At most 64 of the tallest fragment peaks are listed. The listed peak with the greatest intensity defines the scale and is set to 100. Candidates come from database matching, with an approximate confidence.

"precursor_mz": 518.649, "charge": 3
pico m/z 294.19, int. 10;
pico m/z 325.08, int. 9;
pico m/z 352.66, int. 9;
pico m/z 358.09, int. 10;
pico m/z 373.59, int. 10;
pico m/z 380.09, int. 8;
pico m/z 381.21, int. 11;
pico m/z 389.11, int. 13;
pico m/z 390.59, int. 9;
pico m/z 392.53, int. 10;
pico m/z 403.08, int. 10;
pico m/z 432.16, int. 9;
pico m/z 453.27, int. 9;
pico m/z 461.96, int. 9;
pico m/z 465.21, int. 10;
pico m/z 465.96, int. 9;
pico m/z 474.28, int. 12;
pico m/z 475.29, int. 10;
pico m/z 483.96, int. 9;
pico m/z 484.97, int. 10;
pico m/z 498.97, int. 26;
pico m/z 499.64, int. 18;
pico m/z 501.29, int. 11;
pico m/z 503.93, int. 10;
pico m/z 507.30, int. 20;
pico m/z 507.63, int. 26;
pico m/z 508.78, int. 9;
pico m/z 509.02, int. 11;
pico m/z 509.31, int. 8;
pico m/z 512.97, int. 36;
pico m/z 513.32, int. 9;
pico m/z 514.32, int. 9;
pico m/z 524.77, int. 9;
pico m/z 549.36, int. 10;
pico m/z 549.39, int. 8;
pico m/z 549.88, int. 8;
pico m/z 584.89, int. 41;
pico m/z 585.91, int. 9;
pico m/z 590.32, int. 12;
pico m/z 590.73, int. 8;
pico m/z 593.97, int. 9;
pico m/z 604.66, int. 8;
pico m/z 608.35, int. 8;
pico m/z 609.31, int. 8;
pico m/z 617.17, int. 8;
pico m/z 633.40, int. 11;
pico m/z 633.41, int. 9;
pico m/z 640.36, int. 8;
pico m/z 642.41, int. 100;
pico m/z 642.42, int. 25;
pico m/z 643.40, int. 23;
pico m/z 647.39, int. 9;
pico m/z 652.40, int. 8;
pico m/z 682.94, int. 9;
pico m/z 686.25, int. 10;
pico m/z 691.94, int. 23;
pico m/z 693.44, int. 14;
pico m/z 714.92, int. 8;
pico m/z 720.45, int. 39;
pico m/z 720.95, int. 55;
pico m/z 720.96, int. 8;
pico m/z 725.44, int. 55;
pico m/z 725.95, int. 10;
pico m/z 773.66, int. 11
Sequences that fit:
- NGVDALRLKLWLR: 0.99
Theoretical neutral mass: 1552.9202 Da; Share of listed intensity explained: 37%; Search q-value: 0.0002; Protein's organism: Mus musculus; Precursor neutral mass: 1552.925 Da
Peak annotations:
pico m/z 294.19, int. 10 <y4++>;
pico m/z 325.08, int. 9 <?>;
pico m/z 352.66, int. 9 <?>;
pico m/z 358.09, int. 10 <?>;
pico m/z 373.59, int. 10 <?>;
pico m/z 380.09, int. 8 <?>;
pico m/z 381.21, int. 11 <?>;
pico m/z 389.11, int. 13 <?>;
pico m/z 390.59, int. 9 <?>;
pico m/z 392.53, int. 10 <?>;
pico m/z 403.08, int. 10 <?>;
pico m/z 432.16, int. 9 <?>;
pico m/z 453.27, int. 9 <?>;
pico m/z 461.96, int. 9 <?>;
pico m/z 465.21, int. 10 <?>;
pico m/z 465.96, int. 9 <?>;
pico m/z 474.28, int. 12 <y3>;
pico m/z 475.29, int. 10 <b9-H2O++>;
pico m/z 483.96, int. 9 <?>;
pico m/z 484.97, int. 10 <?>;
pico m/z 498.97, int. 26 <?>;
pico m/z 499.64, int. 18 <?>;
pico m/z 501.29, int. 11 <?>;
pico m/z 503.93, int. 10 <?>;
pico m/z 507.30, int. 20 <?>;
pico m/z 507.63, int. 26 <?>;
pico m/z 508.78, int. 9 <?>;
pico m/z 509.02, int. 11 <?>;
pico m/z 509.31, int. 8 <?>;
pico m/z 512.97, int. 36 <precursor-NH3+++>;
pico m/z 513.32, int. 9 <?>;
pico m/z 514.32, int. 9 <?>;
pico m/z 524.77, int. 9 <?>;
pico m/z 549.36, int. 10 <y8++>;
pico m/z 549.39, int. 8 <?>;
pico m/z 549.88, int. 8 <?>;
pico m/z 584.89, int. 41 <y9++>;
pico m/z 585.91, int. 9 <?>;
pico m/z 590.32, int. 12 <?>;
pico m/z 590.73, int. 8 <?>;
pico m/z 593.97, int. 9 <?>;
pico m/z 604.66, int. 8 <?>;
pico m/z 608.35, int. 8 <?>;
pico m/z 609.31, int. 8 <?>;
pico m/z 617.17, int. 8 <?>;
pico m/z 633.40, int. 11 <y10-H2O++>;
pico m/z 633.41, int. 9 <?>;
pico m/z 640.36, int. 8 <?>;
pico m/z 642.41, int. 100 <y10++>;
pico m/z 642.42, int. 25 <?>;
pico m/z 643.40, int. 23 <?>;
pico m/z 647.39, int. 9 <?>;
pico m/z 652.40, int. 8 <?>;
pico m/z 682.94, int. 9 <y11-H2O++>;
pico m/z 686.25, int. 10 <?>;
pico m/z 691.94, int. 23 <y11++>;
pico m/z 693.44, int. 14 <?>;
pico m/z 714.92, int. 8 <?>;
pico m/z 720.45, int. 39 <y12++>;
pico m/z 720.95, int. 55 <y12++ 13C>;
pico m/z 720.96, int. 8 <?>;
pico m/z 725.44, int. 55 <?>;
pico m/z 725.95, int. 10 <?>;
pico m/z 773.66, int. 11 <?>

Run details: Source species: Mus musculus. Conditions of this sample: material: liver; extract: endogenous peptide extract. Enzyme: none (no digestion step). Acquired on timsTOF HT.